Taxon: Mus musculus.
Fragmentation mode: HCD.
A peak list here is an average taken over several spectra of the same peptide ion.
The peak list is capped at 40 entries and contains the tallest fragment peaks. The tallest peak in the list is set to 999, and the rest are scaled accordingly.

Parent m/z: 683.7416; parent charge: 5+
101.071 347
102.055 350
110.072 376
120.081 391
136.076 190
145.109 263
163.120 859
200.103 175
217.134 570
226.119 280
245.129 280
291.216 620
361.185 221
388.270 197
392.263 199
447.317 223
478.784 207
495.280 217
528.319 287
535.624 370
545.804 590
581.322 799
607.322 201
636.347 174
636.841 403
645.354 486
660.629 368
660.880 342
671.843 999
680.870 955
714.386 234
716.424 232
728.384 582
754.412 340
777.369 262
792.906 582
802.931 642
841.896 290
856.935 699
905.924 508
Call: (itraq4)-SEPVK(itraq4)EEGS(ph)ELEQPFAQATSSVGPDRK(itraq4), 0.80; (itraq4)-S(ph)EPVK(itraq4)EEGSELEQPFAQATSSVGPDRK(itraq4), 0.15
The doubt is over which residue is modified.
Peak labels, taking the likeliest candidate: 291.216: y1, 447.317: y2, 716.424: y5, 495.280: y8²⁺, 545.804: y9²⁺, 581.322: y10²⁺, 645.354: y11²⁺, 680.870: y12²⁺, 754.412: y13²⁺, 802.931: y14²⁺, 535.624: y14³⁺, 361.185: b2, 777.369: b11²⁺, 841.896: b12²⁺, 905.924: b13²⁺, 636.347: y11-H2O²⁺, 636.841: y11-NH3²⁺, 607.322: b9-H3PO4²⁺, 671.843: b10-H3PO4²⁺, 728.384: b11-H3PO4²⁺, 792.906: b12-H3PO4²⁺, 856.935: b13-H3PO4²⁺, 200.103: int. AQ, 217.134: int. PF-CO, 226.119: int. QP, 245.129: int. PF, 101.071: Imm-Q, 102.055: Imm-E, 120.081: Imm-F, 145.109: cleaved tag